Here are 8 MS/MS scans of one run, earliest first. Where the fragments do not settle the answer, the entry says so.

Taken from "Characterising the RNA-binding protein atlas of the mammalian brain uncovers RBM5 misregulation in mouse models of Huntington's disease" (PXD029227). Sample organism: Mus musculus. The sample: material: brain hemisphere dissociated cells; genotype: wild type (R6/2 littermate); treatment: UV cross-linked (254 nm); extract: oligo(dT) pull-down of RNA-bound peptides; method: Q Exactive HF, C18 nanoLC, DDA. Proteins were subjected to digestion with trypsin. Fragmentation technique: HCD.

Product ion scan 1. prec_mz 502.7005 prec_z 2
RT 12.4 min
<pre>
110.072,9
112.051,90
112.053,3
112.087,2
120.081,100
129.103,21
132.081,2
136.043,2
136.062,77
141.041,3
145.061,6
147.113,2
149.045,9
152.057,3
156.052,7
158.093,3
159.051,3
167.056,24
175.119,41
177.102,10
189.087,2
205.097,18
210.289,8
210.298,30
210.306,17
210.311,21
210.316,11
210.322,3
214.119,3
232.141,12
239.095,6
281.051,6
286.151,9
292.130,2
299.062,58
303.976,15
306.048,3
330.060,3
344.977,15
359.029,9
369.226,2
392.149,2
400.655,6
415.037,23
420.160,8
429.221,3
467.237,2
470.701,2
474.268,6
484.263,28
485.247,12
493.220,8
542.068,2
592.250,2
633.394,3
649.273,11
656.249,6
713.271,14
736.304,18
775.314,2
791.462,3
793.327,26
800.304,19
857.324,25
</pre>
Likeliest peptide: FGSGM(+31.99)NM(+15.99)GR
Reliability: 0.90
Runners-up: nothing close
What each peak is:
m/z 175.119: y(1)+
m/z 232.141: y(2)+
m/z 493.220: y(4)+
m/z 656.249: y(5)+
m/z 713.271: y(6)+
m/z 800.304: y(7)+
m/z 400.655: y(7)++
m/z 857.324: y(8)+
m/z 205.097: b(2)+
m/z 292.130: b(3)+
m/z 158.093: y(1)-NH3+
m/z 429.221: y(4)-CH4SO+
m/z 592.250: y(5)-CH4SO+
m/z 649.273: y(6)-CH4SO+
m/z 736.304: y(7)-CH4SO+
m/z 793.327: y(8)-CH4SO+
m/z 420.160: y(8)-H2O++
m/z 177.102: a(2)+
m/z 470.701: precursor-CH4SO++
m/z 112.087: imm(R-NH3)
m/z 120.081: imm(F)

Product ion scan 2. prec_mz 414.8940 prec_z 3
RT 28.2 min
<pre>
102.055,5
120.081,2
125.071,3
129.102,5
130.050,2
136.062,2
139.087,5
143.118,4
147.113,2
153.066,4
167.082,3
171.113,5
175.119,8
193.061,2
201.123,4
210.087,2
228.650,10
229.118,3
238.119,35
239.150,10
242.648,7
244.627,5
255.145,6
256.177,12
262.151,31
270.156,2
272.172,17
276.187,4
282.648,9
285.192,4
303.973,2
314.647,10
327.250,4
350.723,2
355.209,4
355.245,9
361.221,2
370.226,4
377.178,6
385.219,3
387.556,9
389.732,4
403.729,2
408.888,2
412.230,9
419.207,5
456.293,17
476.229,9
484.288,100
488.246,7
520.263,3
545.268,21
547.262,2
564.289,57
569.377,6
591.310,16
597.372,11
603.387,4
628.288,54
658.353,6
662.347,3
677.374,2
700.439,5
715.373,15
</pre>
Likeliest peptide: VRVELST(-18.01)GM(+15.99)PR
Reliability: 0.55
Runners-up: VRVELS(-18.01)TGM(+15.99)PR 0.35
The doubt is over which residue is modified.
What each peak is (first sequence):
m/z 175.119: y(1)+
m/z 272.172: y(2)+
m/z 419.207: y(3)+
m/z 476.229: y(4)+
m/z 256.177: b(2)+
m/z 355.245: b(3)+
m/z 484.288: b(4)+
m/z 242.648: b(4)++
m/z 597.372: b(5)+
m/z 255.145: y(2)-NH3+
m/z 355.209: y(3)-CH4SO+
m/z 412.230: y(4)-CH4SO+
m/z 628.288: y(6)-H2O+
m/z 314.647: y(6)-H2O++
m/z 239.150: b(2)-NH3+
m/z 120.081: b(2)-NH3++
m/z 403.729: b(8)-H2O++
m/z 327.250: a(3)+
m/z 456.293: a(4)+
m/z 569.377: a(5)+
m/z 408.888: precursor-H2O+++
m/z 201.123: internal LS
m/z 229.118: internal VE
m/z 385.219: internal RVE
m/z 102.055: imm(E)

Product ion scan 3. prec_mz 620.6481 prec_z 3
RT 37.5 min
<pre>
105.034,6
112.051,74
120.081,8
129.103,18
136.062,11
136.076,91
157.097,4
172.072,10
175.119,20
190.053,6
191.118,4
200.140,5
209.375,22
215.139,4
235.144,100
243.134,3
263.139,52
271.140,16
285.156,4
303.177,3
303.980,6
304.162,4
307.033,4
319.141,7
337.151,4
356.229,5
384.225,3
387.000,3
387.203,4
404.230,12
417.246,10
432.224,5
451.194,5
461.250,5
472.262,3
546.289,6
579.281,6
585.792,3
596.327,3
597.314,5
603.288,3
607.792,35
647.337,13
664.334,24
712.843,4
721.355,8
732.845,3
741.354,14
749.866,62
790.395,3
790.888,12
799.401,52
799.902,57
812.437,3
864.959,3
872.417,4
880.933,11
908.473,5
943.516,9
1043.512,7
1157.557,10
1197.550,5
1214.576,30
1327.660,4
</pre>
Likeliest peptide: VYVGNLGNN(-17.03)GNKTELER
Reliability: 0.30
Runners-up: VYVGNLGNNGN(-17.03)KTELER 0.30; VYVGNLGN(-17.03)NGNKTELER 0.10
The doubt is over which residue is modified.
What each peak is (first sequence):
m/z 175.119: y(1)+
m/z 304.162: y(2)+
m/z 417.246: y(3)+
m/z 546.289: y(4)+
m/z 647.337: y(5)+
m/z 1043.512: y(9)+
m/z 1157.557: y(10)+
m/z 579.281: y(10)++
m/z 1214.576: y(11)+
m/z 607.792: y(11)++
m/z 1327.660: y(12)+
m/z 664.334: y(12)++
m/z 721.355: y(13)++
m/z 749.866: y(14)++
m/z 799.401: y(15)++
m/z 880.933: y(16)++
m/z 263.139: b(2)+
m/z 1197.550: y(11)-NH3+
m/z 712.843: y(13)-NH3++
m/z 741.354: y(14)-NH3++
m/z 790.395: y(15)-H2O++
m/z 790.888: y(15)-NH3++
m/z 872.417: y(16)-NH3++
m/z 235.144: a(2)+
m/z 129.103: internal VG-CO
m/z 157.097: internal VG
m/z 172.072: internal GN
m/z 215.139: internal EL-CO
m/z 243.134: internal EL
m/z 271.140: internal VGN
m/z 285.156: internal GNL
m/z 384.225: internal VGNL
m/z 136.076: imm(Y)
m/z 799.902: y(15)++ isotope

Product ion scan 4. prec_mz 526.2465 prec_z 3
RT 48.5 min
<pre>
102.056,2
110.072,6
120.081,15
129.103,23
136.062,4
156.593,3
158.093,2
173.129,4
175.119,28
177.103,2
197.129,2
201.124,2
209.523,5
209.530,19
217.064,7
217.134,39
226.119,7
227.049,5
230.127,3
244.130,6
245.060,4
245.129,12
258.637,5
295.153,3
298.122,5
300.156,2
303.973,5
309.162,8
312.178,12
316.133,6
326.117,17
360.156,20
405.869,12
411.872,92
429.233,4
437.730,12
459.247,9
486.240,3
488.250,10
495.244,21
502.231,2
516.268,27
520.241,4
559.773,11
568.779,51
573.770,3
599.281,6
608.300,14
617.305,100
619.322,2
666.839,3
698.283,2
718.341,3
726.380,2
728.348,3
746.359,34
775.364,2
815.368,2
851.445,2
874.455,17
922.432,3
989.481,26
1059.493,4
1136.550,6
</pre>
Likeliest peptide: C(+39.99)TVPFDKETGFHR
Reliability: 0.75
Runners-up: nothing close
What each peak is:
m/z 175.119: y(1)+
m/z 312.178: y(2)+
m/z 156.593: y(2)++
m/z 459.247: y(3)+
m/z 230.127: y(3)++
m/z 516.268: y(4)+
m/z 258.637: y(4)++
m/z 309.162: y(5)++
m/z 746.359: y(6)+
m/z 874.455: y(7)+
m/z 437.730: y(7)++
m/z 989.481: y(8)+
m/z 495.244: y(8)++
m/z 1136.550: y(9)+
m/z 568.779: y(9)++
m/z 411.872: y(10)+++
m/z 666.839: y(11)++
m/z 245.060: b(2)+
m/z 158.093: y(1)-NH3+
m/z 295.153: y(2)-NH3+
m/z 300.156: y(5)-H2O++
m/z 728.348: y(6)-H2O+
m/z 486.240: y(8)-H2O++
m/z 559.773: y(9)-H2O++
m/z 608.300: y(10)-H2O++
m/z 227.049: b(2)-H2O+
m/z 326.117: b(3)-H2O+
m/z 217.064: a(2)+
m/z 316.133: a(3)+
m/z 520.241: precursor-H2O+++
m/z 173.129: internal TV-CO
m/z 197.129: internal VP
m/z 201.124: internal TV
m/z 217.134: internal PF-CO
m/z 244.130: internal DK
m/z 245.129: internal PF
m/z 360.156: internal PFD
m/z 488.250: internal PFDK
m/z 718.341: internal PFDKET
m/z 102.056: imm(E)
m/z 110.072: imm(H)
m/z 120.081: imm(F)

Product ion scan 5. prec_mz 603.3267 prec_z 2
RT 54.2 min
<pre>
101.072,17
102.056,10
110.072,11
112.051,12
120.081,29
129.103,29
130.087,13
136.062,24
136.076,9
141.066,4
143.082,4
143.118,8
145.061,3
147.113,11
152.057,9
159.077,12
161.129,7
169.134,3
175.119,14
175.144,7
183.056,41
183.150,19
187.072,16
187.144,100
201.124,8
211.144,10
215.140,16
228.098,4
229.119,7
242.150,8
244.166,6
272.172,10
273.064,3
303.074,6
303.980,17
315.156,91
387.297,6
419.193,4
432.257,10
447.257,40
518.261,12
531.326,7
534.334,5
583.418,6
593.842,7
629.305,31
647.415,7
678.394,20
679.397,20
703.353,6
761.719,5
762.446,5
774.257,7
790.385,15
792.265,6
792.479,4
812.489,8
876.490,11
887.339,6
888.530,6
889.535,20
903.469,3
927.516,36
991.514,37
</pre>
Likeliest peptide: GEEPIFVVTGR as its M+2 isotope
Reliability: 0.85
Runners-up: nothing close
What each peak is:
m/z 175.119: y(1)+
m/z 432.257: y(4)+
m/z 531.326: y(5)+
m/z 678.394: y(6)+
m/z 888.530: y(8)+
m/z 187.072: b(2)+
m/z 159.077: a(2)+
m/z 102.056: imm(E)
m/z 120.081: imm(F)
m/z 679.397: y(6)+ isotope
m/z 889.535: y(8)+ isotope

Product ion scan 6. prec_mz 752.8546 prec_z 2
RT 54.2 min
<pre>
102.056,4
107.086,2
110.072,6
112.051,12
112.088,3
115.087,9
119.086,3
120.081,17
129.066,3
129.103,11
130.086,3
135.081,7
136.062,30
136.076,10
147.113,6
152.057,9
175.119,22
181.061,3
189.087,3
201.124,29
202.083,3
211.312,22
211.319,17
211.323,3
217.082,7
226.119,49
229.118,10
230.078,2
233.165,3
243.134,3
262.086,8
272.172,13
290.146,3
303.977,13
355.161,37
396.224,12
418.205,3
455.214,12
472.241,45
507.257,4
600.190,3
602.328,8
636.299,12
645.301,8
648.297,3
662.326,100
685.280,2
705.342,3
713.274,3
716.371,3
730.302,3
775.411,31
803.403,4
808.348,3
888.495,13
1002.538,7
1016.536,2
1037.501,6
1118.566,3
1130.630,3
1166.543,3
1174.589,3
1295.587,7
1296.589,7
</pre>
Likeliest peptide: TDNGN(+0.98)NLLPFQDR
Reliability: 0.60
Runners-up: TDN(+0.98)GNNLLPFQDR 0.40
The doubt is over which residue is modified.
What each peak is (first sequence):
m/z 175.119: y(1)+
m/z 290.146: y(2)+
m/z 418.205: y(3)+
m/z 662.326: y(5)+
m/z 775.411: y(6)+
m/z 888.495: y(7)+
m/z 1002.538: y(8)+
m/z 1174.589: y(10)+
m/z 217.082: b(2)+
m/z 730.302: b(7)+
m/z 645.301: y(5)-NH3+
m/z 636.299: y(11)-NH3++
m/z 600.190: b(6)-NH3+
m/z 713.274: b(7)-NH3+
m/z 189.087: a(2)+
m/z 112.088: imm(R-NH3)
m/z 120.081: imm(F)

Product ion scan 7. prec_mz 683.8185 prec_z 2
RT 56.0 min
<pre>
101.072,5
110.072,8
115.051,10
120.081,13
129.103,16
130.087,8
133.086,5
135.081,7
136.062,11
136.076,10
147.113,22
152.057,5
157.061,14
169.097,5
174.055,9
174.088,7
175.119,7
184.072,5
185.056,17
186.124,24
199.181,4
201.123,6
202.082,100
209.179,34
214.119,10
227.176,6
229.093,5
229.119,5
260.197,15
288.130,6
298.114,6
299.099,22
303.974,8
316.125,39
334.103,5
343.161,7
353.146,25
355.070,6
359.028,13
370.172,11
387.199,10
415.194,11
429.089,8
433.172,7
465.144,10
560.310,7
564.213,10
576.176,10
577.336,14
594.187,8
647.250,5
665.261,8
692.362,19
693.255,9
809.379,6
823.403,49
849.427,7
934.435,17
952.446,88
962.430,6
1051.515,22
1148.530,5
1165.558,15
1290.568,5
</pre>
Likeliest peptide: SNNVEMDW(+31.99)VLK
Reliability: 0.90
Runners-up: nothing close
What each peak is:
m/z 147.113: y(1)+
m/z 260.197: y(2)+
m/z 577.336: y(4)+
m/z 692.362: y(5)+
m/z 823.403: y(6)+
m/z 952.446: y(7)+
m/z 1051.515: y(8)+
m/z 1165.558: y(9)+
m/z 202.082: b(2)+
m/z 316.125: b(3)+
m/z 415.194: b(4)+
m/z 129.103: y(1)-H2O+
m/z 130.087: y(1)-NH3+
m/z 560.310: y(4)-NH3+
m/z 934.435: y(7)-H2O+
m/z 1148.530: y(9)-NH3+
m/z 184.072: b(2)-H2O+
m/z 185.056: b(2)-NH3+
m/z 298.114: b(3)-H2O+
m/z 299.099: b(3)-NH3+
m/z 174.088: a(2)+
m/z 288.130: a(3)+
m/z 387.199: a(4)+
m/z 186.124: internal NV-CO
m/z 201.123: internal VE-CO
m/z 214.119: internal NV
m/z 229.093: internal NN
m/z 229.119: internal VE
m/z 334.103: internal DW(+31.99)
m/z 343.161: internal NVE
m/z 433.172: internal DW(+31.99)V
m/z 465.144: internal MDW(+31.99)
m/z 564.213: internal MDW(+31.99)V
m/z 594.187: internal EMDW(+31.99)

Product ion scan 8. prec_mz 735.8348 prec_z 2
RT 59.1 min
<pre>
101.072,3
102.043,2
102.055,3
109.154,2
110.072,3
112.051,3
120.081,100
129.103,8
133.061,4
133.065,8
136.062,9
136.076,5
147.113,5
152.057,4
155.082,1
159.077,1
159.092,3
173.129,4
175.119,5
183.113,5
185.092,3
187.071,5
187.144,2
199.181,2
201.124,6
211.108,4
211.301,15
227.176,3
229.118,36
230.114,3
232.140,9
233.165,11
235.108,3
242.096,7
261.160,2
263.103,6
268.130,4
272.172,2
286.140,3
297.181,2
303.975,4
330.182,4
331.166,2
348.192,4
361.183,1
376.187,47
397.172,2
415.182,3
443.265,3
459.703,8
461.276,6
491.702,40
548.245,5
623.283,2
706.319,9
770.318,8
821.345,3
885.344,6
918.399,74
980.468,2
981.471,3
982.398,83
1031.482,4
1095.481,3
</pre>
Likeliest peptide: LDFLPDM(+15.99)M(+31.99)VEGR
Reliability: 0.90
Runners-up: nothing close
What each peak is:
m/z 175.119: y(1)+
m/z 232.140: y(2)+
m/z 361.183: y(3)+
m/z 623.283: y(5)+
m/z 770.318: y(6)+
m/z 885.344: y(7)+
m/z 982.398: y(8)+
m/z 491.702: y(8)++
m/z 1095.481: y(9)+
m/z 548.245: y(9)++
m/z 229.118: b(2)+
m/z 376.187: b(3)+
m/z 706.319: y(6)-CH4SO+
m/z 821.345: y(7)-CH4SO+
m/z 918.399: y(8)-CH4SO+
m/z 459.703: y(8)-CH4SO++
m/z 1031.482: y(9)-CH4SO+
m/z 211.108: b(2)-H2O+
m/z 201.124: a(2)+
m/z 348.192: a(3)+
m/z 159.077: internal EG-CO
m/z 187.071: internal EG
m/z 233.165: internal FL-CO
m/z 235.108: internal DF-CO
m/z 261.160: internal FL
m/z 263.103: internal DF
m/z 268.130: internal VEG-H2O
m/z 286.140: internal VEG
m/z 102.055: imm(E)
m/z 120.081: imm(F)